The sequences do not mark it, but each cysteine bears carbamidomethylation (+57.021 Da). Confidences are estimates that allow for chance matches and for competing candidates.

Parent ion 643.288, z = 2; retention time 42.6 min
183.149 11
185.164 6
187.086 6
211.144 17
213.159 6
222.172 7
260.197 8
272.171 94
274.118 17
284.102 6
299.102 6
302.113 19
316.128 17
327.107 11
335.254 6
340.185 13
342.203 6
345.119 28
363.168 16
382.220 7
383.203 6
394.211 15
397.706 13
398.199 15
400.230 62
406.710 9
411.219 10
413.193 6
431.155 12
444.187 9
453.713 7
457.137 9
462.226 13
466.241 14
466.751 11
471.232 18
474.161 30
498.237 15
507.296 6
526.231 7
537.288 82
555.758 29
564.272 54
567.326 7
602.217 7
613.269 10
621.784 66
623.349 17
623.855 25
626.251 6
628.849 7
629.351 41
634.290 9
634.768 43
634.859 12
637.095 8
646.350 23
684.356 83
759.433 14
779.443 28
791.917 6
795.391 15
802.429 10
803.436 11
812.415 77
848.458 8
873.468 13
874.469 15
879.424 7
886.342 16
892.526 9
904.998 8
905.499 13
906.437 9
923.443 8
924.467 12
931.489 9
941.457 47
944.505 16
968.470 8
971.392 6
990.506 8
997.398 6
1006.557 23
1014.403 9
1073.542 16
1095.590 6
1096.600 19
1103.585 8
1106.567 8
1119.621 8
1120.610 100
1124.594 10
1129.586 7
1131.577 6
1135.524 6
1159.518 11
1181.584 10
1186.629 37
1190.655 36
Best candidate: [+43.0058]-DWEQFHQPR 99%
Modifications: carbamylation on the N-terminus | Explained intensity: 44% | Bond coverage: 7 of 8 | From protein: dCTP pyrophosphatase 1 (DCTPP1, Q9H773) | Taxon: Homo sapiens | Observed mass: 1284.561 Da | Order not fixed by the main ion series: P8-R9
Fragment ions: 272.171 (y2), 684.356 (y5), 537.288 (y4), 812.415 (y6), 400.230 (y3), 564.272 (y8(2+)), 941.457 (y7), 634.768 (p-NH3(2+)), 474.161 (b3), 555.758 (y8-NH3(2+)), 345.119 (b2), 471.232 (y7(2+)), 316.128 (WE internal), 886.342 (b6), 795.391 (y6-NH3), 398.199 (y6-NH3(2+)), 462.226 (y7-H2O(2+)), 327.107 (b2-H2O), 444.187 (WEQ internal), 406.710 (y6(2+)), 1014.403 (b7), 923.443 (y7-H2O), 602.217 (b4), 382.220 (y3-H2O), 413.193 (QFH internal), 383.203 (y3-NH3)

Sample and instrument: Sampled organism(s): Homo sapiens. The peptides come from proteins digested with trypsin. The fragmentation method was HCD.